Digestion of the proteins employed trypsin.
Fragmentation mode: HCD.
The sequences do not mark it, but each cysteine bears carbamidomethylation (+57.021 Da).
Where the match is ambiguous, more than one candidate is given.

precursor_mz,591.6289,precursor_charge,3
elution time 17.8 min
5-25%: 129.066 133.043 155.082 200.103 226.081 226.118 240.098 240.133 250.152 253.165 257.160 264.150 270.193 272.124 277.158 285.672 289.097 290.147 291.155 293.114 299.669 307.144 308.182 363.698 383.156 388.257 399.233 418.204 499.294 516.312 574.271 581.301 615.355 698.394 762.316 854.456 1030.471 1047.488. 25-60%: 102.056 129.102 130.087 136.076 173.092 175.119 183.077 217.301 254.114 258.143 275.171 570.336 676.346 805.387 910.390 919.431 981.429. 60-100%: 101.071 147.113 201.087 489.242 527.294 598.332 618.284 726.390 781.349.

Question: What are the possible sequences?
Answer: LREQAQQNECQIQK
Confidence: near certain
Not ruled out: -

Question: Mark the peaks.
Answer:
m/z 101.071: imm. Q
m/z 102.056: imm. E
m/z 129.102: y1-H2O
m/z 130.087: y1-NH3
m/z 133.043: imm. C(cam)
m/z 147.113: y1
m/z 253.165: b2-NH3
m/z 257.160: y2-H2O
m/z 258.143: y2-NH3
m/z 264.150: b4²⁺
m/z 270.193: b2
m/z 275.171: y2
m/z 291.155: b5-NH3²⁺
m/z 299.669: b5²⁺
m/z 363.698: b6²⁺
m/z 388.257: y3
m/z 399.233: b3
m/z 516.312: y4
m/z 527.294: b4
m/z 570.336: a5
m/z 581.301: b5-NH3
m/z 598.332: b5
m/z 676.346: y5
m/z 698.394: a6
m/z 726.390: b6
m/z 805.387: y6
m/z 854.456: b7
m/z 919.431: y7
m/z 1030.471: y8-NH3
m/z 1047.488: y8